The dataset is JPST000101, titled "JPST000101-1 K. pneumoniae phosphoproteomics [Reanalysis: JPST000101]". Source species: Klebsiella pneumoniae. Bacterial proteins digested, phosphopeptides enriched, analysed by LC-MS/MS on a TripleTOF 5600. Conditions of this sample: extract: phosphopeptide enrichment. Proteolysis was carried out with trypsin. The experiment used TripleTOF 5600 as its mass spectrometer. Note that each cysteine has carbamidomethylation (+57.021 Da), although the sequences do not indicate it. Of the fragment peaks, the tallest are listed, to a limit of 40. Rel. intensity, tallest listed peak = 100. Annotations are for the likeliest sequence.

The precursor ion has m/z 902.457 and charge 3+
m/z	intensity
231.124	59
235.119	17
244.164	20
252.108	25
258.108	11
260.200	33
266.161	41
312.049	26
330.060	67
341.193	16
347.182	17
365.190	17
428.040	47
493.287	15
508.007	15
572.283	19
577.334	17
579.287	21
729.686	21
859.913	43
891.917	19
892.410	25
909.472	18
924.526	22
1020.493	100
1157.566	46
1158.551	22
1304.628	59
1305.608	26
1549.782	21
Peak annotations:
252.108  internal-HGG
260.200  y2+
266.161  b2+
493.287  b4+
579.287  y12++
1020.493  y11+
1157.566  y12+
1304.628  y13+
Peptide: KHNLPHNSLNFVFHGGSGSSAQEIK [probable, 90%]
Mods: none
Molecular formula: C119H181N37O36
Share of listed intensity explained: 38%
Bond coverage: 6 of 24
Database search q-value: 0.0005
Order not shown by the fragments: K1-H2, N3-L4, P5-V12, G15-E23, I24-K25